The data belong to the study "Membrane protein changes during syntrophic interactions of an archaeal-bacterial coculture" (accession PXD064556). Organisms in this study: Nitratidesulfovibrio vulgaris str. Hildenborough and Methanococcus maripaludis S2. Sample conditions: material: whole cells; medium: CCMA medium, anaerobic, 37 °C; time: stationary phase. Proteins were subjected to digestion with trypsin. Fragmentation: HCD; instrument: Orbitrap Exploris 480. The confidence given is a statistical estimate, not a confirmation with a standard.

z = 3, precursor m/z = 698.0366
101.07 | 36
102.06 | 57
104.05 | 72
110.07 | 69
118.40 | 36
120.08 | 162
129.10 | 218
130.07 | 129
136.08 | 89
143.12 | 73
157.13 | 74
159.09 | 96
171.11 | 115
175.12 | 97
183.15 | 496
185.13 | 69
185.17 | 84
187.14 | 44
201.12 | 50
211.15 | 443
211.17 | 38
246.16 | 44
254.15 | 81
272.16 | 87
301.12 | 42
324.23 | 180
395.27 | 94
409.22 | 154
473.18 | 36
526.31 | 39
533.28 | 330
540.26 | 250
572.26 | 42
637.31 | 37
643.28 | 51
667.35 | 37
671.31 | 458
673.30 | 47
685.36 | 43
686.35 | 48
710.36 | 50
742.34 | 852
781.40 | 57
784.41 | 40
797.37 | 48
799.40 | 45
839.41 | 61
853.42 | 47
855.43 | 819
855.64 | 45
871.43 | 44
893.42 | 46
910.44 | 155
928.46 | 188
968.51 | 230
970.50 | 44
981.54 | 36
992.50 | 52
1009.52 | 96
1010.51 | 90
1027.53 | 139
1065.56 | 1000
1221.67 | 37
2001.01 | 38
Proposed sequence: VATIANDWGVPLLAMMYAR (prob. 0.99)
PTMs: none
Share of listed intensity explained: 81%
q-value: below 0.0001
Source protein: 2-amino-3,7-dideoxy-D-threo-hept-6-ulosonate synthase (DVU_0460, Q72EV8)
Location: 130-148
Neutral mass: 2091.088 Da
Residues whose order the peaks leave open: V1-A2, I4-D7
Fragment matches: 104.05 -> M immonium, 136.08 -> Y immonium, 143.12 -> a2, 157.13 -> int. IA-28, 159.09 -> W immonium, 171.11 -> b2, 175.12 -> y1, 183.15 -> int. PL-28, 185.13 -> int. IA, 211.15 -> int. PL, 246.16 -> y2, 254.15 -> b3-18, 272.16 -> b3, 301.12 -> int. AND, 324.23 -> int. PLL, 395.27 -> int. PLLA, 409.22 -> y3, 473.18 -> int. NDWG, 526.31 -> int. PLLAM, 533.28 -> y9(2+), 540.26 -> y4, 667.35 -> b7-18, 671.31 -> y5, 685.36 -> b7, 742.34 -> y6, 853.42 -> b8-18, 855.43 -> y7, 871.43 -> b8, 910.44 -> b9-18, 928.46 -> b9, 968.51 -> y8, 1009.52 -> b10-18, 1010.51 -> b10-17, 1027.53 -> b10, 1065.56 -> y9, 1221.67 -> y11